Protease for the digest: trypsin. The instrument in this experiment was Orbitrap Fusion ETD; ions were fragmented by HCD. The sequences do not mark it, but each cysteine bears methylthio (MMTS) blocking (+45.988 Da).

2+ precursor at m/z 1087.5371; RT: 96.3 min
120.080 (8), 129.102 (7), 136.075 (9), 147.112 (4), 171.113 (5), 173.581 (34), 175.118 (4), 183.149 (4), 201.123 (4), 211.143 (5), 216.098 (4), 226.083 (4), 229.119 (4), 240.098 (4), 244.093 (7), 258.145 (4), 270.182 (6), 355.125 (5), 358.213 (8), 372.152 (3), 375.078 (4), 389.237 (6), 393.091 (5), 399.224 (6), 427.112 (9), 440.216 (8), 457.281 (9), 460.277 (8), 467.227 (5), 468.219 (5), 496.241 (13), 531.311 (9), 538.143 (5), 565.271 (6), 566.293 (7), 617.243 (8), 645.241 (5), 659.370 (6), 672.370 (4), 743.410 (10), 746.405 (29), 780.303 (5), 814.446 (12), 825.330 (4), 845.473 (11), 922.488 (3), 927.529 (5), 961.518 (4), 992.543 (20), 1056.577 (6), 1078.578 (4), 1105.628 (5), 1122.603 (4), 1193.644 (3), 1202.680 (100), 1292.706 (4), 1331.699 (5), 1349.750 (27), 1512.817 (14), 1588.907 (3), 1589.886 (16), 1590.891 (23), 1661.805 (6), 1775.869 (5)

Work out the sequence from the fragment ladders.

From precursor m/z 1087.5371 and charge 2+, the neutral mass comes to 2173.060 Da.

y ions: C-terminus first, starting mass water plus a proton (19.018):
y1 147.112: +128.094 = K
y3 389.237: +242.125 = possibly E + L/I, or K + N (order not shown)
y4 460.277: +71.040 = A
y5 531.311: +71.034 = A
y6 659.370: +128.059 = Q
y7 746.405: +87.035 = S
y8 845.473: +99.068 = V
y9 992.543: +147.070 = F
y10 1105.628: +113.085 = L/I
y11 1202.680: +97.052 = P
y12 1349.750: +147.070 = F
y13 1512.817: +163.067 = Y
y14 1661.805: +148.988 = C(+45.99)
Subtracting the last y ion from MH+: 512.26 = an unread stretch

b-ion ladder, read starting at the N-terminus, from a single proton (1.007):
b2 171.113: +170.106 = possibly A + V, or G + L/I (order not shown)
b3 270.182: +99.069 = V
b4 399.224: +129.042 = E
b(n) 825.330: +426.106 = an unread stretch

From b 399.224, y 1661.805 and the neutral mass: 114.05 = N

Together the steps give [170.106 Da]VENCYFPLFVSQAA[242.125 Da]K, with each open stretch written as its mass. Read L as L or I.

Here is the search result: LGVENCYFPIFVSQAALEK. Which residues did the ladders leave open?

- LG: calculated 170.106, observed 170.106
- LE: calculated 242.127, observed 242.125
Calculated mass 2173.059 Da; observed 2173.060 Da.

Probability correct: 0.99
Interpreted peaks:
| m/z | ion |
|---|---|
| 120.080 | imm. F |
| 129.102 | y1-18 |
| 136.075 | imm. Y |
| 147.112 | y1 |
| 171.113 | b2 |
| 183.149 | int(PI-28) |
| 201.123 | int(VE-28) |
| 211.143 | int(PI) |
| 216.098 | int(SQ) |
| 226.083 | int(EN-18) |
| 229.119 | int(VE) |
| 244.093 | int(EN) |
| 258.145 | y2-18 |
| 270.182 | b3 |
| 358.213 | int(FPI) |
| 375.078 | int(ENC-18) |
| 389.237 | y3 |
| 393.091 | int(ENC) |
| 399.224 | b4 |
| 427.112 | int(NCY) |
| 457.281 | int(PIFV) |
| 460.277 | y4 |
| 496.241 | b5-17 |
| 531.311 | y5 |
| 645.241 | b6-17 |
| 659.370 | y6 |
| 672.370 | int(PIFVSQ) |
| 746.405 | y7 |
| 825.330 | b7 |
| 845.473 | y8 |
| 992.543 | y9 |
| 1105.628 | y10 |
| 1202.680 | y11 |
| 1349.750 | y12 |
| 1512.817 | y13 |
| 1661.805 | y14 |
| 1775.869 | y15 |